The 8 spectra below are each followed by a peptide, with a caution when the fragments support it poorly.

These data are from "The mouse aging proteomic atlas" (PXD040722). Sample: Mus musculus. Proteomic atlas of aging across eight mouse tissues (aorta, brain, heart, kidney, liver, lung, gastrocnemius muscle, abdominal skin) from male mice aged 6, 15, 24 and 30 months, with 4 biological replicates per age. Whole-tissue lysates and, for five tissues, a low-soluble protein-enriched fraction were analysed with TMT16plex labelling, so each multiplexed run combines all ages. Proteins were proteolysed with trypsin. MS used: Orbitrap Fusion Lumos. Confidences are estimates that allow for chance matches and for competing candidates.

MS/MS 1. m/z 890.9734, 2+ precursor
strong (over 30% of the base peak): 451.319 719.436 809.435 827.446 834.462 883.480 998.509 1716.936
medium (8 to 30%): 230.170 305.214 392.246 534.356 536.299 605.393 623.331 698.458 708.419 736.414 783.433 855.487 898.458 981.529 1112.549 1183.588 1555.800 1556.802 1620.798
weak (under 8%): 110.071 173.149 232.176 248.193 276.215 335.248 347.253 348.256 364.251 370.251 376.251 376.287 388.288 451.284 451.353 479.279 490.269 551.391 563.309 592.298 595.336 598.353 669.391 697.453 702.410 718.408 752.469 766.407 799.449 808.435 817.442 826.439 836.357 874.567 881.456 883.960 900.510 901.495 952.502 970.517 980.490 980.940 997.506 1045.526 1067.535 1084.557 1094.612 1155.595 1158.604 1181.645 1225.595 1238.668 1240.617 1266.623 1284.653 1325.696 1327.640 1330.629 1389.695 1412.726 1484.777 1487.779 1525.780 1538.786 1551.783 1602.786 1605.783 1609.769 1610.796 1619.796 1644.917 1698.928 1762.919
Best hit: (+304.21)-SSGSLFN(+0.98)NAM(+15.99)K(+304.21)
Estimated probability: 0.99
Elemental formula: C64[13C]14H127N15[15N]4O25S; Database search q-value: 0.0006; Measured neutral mass: 1779.932 Da
Peak annotations:
  305.21 cleaved tag
  364.25 a1+
  392.25 b1+
  451.28 a2+
  451.32 y1+
  479.28 b2+
  534.36 y2-CH4SO+
  536.30 b3+
  595.34 a4+
  598.35 y2+
  605.39 y3-CH4SO+
  623.33 b4+
  669.39 y3+
  708.42 a5+
  718.41 b5-H2O+
  719.44 y4-CH4SO+
  736.41 b5+
  766.41 y4-NH3+
  783.43 y4+
  834.46 y5-CH4SO+
  855.49 a6+
  883.48 b6+
  898.46 y5+
  970.52 a7+
  980.49 b7-H2O+
  981.53 y6-CH4SO+
  998.51 b7+
  1045.53 y6+
  1084.56 a8+
  1094.61 y7-CH4SO+
  1112.55 b8+
  1155.60 a9+
  1158.60 y7+
  1181.65 y8-CH4SO+
  1183.59 b9+
  1238.67 y9-CH4SO+
  1266.62 b10-CH4SO+
  1284.65 y9-H2O+
  1325.70 y10-CH4SO+
  1330.63 b10+
  1389.70 y10+

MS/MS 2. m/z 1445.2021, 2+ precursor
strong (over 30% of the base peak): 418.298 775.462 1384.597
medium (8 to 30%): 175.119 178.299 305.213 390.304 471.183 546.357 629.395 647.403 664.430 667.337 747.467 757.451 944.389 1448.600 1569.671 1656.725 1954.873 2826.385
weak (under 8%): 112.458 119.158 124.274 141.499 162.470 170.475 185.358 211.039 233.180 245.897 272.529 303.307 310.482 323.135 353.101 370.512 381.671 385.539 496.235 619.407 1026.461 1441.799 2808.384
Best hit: [+304.2071]-LQTQPPSLSGQPPM[+15.9949]YSGTLDC[+45.9877]FR
Estimated probability: 0.60
Other possibilities: [+304.2071]-LQTQPPSLSGQP[+15.9949]PMYSGTLDC[+45.9877]FR (prob. 0.15); [+304.2071]-LQTQPPSLSGQPP[+15.9949]MYSGTLDC[+45.9877]FR (prob. 0.15)
The site of the modification is ambiguous.
Protein match: Mitochondrial carnitine/acylcarnitine carrier protein (Slc25a20, Q9Z2Z6); Organism: Mus musculus; Measured neutral mass: 2888.390 Da
Peak annotations (best match):
  175.12 y1+
  305.21 cleaved tag
  390.30 a1+
  418.30 b1+
  471.18 y3+
  546.36 b2+
  619.41 a3+
  629.40 b3-H2O+
  647.40 b3+
  747.47 a4+
  757.45 b4-H2O+
  775.46 b4+
  944.39 y8+
  1384.60 y12-CH4SO+
  1441.80 b11+
  1448.60 y12+
  1569.67 y14-CH4SO+

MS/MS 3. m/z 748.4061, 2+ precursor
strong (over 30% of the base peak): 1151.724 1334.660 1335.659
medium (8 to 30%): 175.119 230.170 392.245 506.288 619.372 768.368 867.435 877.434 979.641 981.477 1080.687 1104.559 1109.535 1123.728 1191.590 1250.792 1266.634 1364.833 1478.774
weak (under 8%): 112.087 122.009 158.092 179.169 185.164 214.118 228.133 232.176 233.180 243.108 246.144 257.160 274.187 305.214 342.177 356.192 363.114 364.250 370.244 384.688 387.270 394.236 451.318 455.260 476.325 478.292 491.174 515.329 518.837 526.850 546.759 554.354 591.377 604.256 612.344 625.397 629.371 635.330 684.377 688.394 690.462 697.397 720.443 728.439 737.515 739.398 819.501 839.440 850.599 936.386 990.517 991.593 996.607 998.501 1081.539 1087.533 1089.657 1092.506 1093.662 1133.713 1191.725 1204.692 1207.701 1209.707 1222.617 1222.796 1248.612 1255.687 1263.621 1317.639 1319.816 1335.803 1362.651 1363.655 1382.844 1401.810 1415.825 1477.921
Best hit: [+304.2071]-SNLC[+45.9877]VNQIVR
Estimated probability: 0.90
Protein match: Isovaleryl-CoA dehydrogenase, mitochondrial (Ivd, Q9JHI5); Organism: Mus musculus; Measured neutral mass: 1494.798 Da
Peak annotations:
  112.09 imm(R-NH3)
  158.09 y1-NH3+
  175.12 y1+
  257.16 y2-NH3+
  274.19 y2+
  305.21 cleaved tag
  342.18 internal VNQ
  356.19 internal NQI
  363.11 internal C[+45.9877]VN
  364.25 a1+
  370.24 y3-NH3+
  387.27 y3+
  392.25 b1+
  455.26 internal VNQI
  478.29 a2+
  491.17 internal C[+45.9877]VNQ
  506.29 b2+
  515.33 y4+
  591.38 a3+
  612.34 y5-NH3+
  619.37 b3+
  629.37 y5+
  728.44 y6+
  739.40 parent-H2O++
  768.37 b4+
  839.44 a5+
  867.44 b5+
  877.43 y7+
  981.48 b6+
  990.52 y8+
  1081.54 a7+
  1087.53 y9-NH3+
  1092.51 b7-NH3+
  1104.56 y9+
  1109.54 b7+
  1222.62 b8+

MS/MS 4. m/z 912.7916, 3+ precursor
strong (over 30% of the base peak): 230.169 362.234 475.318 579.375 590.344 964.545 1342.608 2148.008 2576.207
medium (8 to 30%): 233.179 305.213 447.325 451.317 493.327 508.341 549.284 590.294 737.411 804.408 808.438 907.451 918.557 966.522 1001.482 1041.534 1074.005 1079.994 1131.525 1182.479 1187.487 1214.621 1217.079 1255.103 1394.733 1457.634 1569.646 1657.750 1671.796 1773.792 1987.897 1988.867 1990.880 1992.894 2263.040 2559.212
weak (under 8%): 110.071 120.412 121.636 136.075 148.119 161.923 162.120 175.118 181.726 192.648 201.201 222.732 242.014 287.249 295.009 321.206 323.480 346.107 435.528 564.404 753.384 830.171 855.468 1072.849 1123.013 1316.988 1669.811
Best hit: [+304.2071]-GIN[+0.9840]FTQLSIDNC[+45.9877]DRNDAGK[+304.2071]
Estimated probability: 0.90
Protein match: Titin (Ttn, A2ASS6); Organism: Mus musculus; Measured neutral mass: 2735.353 Da
Peak annotations:
  305.21 cleaved tag
  362.23 b1+
  447.33 a2+
  451.32 y1+
  475.32 b2+
  508.34 y2+
  579.38 y3+
  590.34 b3+
  737.41 b4+
  808.44 y5+
  964.55 y6+
  966.52 b6+
  1074.01 y16++
  1123.01 y17-NH3++
  1131.53 y17++
  1342.61 y9+
  1394.73 b10+
  1457.63 y10+
  1657.75 y12+

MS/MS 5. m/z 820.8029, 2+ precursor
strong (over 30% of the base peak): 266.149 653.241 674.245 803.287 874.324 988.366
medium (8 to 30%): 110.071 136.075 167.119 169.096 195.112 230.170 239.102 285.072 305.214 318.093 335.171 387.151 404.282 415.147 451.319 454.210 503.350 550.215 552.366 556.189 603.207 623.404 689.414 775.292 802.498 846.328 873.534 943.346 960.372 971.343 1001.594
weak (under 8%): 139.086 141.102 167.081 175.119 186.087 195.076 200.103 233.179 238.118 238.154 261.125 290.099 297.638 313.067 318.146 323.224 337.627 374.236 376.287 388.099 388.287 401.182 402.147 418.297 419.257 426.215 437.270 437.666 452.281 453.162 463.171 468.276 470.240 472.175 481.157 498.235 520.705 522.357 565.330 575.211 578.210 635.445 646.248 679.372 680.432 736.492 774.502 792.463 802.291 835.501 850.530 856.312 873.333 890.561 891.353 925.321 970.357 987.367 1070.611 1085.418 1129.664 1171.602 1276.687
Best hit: [+304.2071]-C[+45.9877]C[+45.9877]AEANPPAC[+45.9877]YG
Estimated probability: 0.85
Protein match: Albumin (Alb, P07724); Organism: Mus musculus; Measured neutral mass: 1639.591 Da
Peak annotations:
  136.08 imm(Y)
  141.10 internal PA-CO
  167.12 internal PP-CO
  169.10 internal PA
  186.09 internal AN
  195.11 internal PP
  239.10 y2+
  266.15 internal PPA
  285.07 internal C[+45.9877]Y-CO
  305.21 cleaved tag
  313.07 internal C[+45.9877]Y
  318.09 internal PAC[+45.9877]
  388.10 y3+
  415.15 internal PPAC[+45.9877]
  426.22 a1+
  454.21 b1+
  481.16 internal PAC[+45.9877]Y
  556.19 y5+
  575.21 a2+
  578.21 internal PPAC[+45.9877]Y
  603.21 b2+
  646.25 a3+
  653.24 y6+
  674.25 b3+
  775.29 a4+
  803.29 b4+
  846.33 a5+
  856.31 b5-H2O+
  874.32 b5+
  960.37 a6+
  970.36 b6-H2O+
  971.34 b6-NH3+
  988.37 b6+
  1085.42 b7+

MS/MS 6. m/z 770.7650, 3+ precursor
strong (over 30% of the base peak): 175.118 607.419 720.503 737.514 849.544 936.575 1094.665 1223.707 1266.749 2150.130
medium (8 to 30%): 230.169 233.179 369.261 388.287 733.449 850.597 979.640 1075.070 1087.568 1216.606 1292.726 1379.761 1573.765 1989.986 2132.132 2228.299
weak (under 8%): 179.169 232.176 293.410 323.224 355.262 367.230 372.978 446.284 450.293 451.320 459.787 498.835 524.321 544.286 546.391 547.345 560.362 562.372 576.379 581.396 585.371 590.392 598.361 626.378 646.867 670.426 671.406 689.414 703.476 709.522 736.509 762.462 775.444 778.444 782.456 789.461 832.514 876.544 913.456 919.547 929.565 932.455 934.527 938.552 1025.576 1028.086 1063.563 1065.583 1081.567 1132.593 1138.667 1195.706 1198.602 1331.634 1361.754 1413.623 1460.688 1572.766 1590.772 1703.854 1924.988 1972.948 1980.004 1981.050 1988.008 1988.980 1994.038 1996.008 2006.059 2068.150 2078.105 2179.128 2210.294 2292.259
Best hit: [+304.2071]-K[+304.2071]LEDEC[+47.9847]SELK[+304.2071]R
Estimated probability: 0.40
Measured neutral mass: 2309.273 Da
Peak annotations:
  175.12 y1+
  369.26 b1++
  459.79 y5-H2O++
  544.29 y6++
  546.39 internal LK[+304.2071]
  590.39 y2-NH3+
  607.42 y2+
  703.48 y3-NH3+
  709.52 a1+
  720.50 y3+
  737.51 b1+
  762.46 internal SELK[+304.2071]
  832.51 y4-NH3+
  849.54 y4+
  850.60 b2+
  919.55 y5-NH3+
  936.58 y5+
  979.64 b3+
  1087.57 y6+
  1094.67 b4+
  1195.71 a5+
  1198.60 y7-H2O+
  1216.61 y7+
  1223.71 b5+
  1331.63 y8+
  1460.69 y9+
  1572.77 b8-H2O+
  1573.77 y10+
  1590.77 b8+
  1703.85 b9+

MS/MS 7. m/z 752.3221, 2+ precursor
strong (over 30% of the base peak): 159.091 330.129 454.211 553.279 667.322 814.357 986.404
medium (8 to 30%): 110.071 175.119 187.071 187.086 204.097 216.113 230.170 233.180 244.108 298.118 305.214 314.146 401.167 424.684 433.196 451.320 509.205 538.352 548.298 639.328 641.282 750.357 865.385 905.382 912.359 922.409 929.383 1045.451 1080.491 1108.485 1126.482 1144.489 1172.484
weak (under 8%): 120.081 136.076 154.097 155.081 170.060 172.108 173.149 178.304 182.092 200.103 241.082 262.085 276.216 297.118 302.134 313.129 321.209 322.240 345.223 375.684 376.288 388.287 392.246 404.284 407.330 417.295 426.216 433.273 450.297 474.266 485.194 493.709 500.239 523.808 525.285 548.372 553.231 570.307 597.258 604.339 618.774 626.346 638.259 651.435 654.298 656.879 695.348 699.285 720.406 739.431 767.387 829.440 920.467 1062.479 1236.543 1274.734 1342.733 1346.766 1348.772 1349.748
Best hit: [+304.2071]-C[+45.9877]VNM[+15.9949]DGWQAN
Estimated probability: 0.90
Protein match: S-adenosylhomocysteine hydrolase-like protein 1 (Ahcyl1, Q80SW1); Organism: Mus musculus; Measured neutral mass: 1502.630 Da
Peak annotations:
  159.09 imm(W)
  187.07 y2-NH3+
  204.10 y2+
  305.21 cleaved tag
  314.15 y3-H2O+
  426.22 a1+
  454.21 b1+
  525.29 a2+
  553.28 b2+
  639.33 a3+
  667.32 b3+
  750.36 b4-CH4SO+
  814.36 b4+
  865.39 b5-CH4SO+
  912.36 b5-NH3+
  922.41 b6-CH4SO+
  929.38 b5+
  986.40 b6+
  1108.49 b7-CH4SO+
  1144.49 a7+
  1172.48 b7+
  1236.54 b8-CH4SO+

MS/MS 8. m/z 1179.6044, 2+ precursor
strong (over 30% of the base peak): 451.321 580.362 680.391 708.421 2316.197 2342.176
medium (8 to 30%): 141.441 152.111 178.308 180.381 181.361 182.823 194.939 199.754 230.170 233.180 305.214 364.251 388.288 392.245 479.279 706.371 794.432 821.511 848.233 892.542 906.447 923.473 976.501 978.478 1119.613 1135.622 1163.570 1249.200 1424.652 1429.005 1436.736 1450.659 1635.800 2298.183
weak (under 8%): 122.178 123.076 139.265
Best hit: (+304.21)-SSSRAEAN(+0.98)DQDAIQEK(+304.21)
Estimated probability: 0.85
Other possibilities: (+304.21)-SSSRAEANDQ(+0.98)DAIQEK(+304.21) (prob. 0.05)
Elemental formula: C84[13C]14H162N24[15N]4O38; Protein match: Myotilin (Myot, Q9JIF9); Organism: Mus musculus; Measured neutral mass: 2357.194 Da
Peak annotations (best match):
  305.21 cleaved tag
  364.25 a1+
  392.25 b1+
  451.32 y1+
  479.28 b2+
  580.36 y2+
  708.42 y3+
  821.51 y4+
  892.54 y5+
  976.50 b7-NH3+
  1135.62 y7+
  1436.74 y10+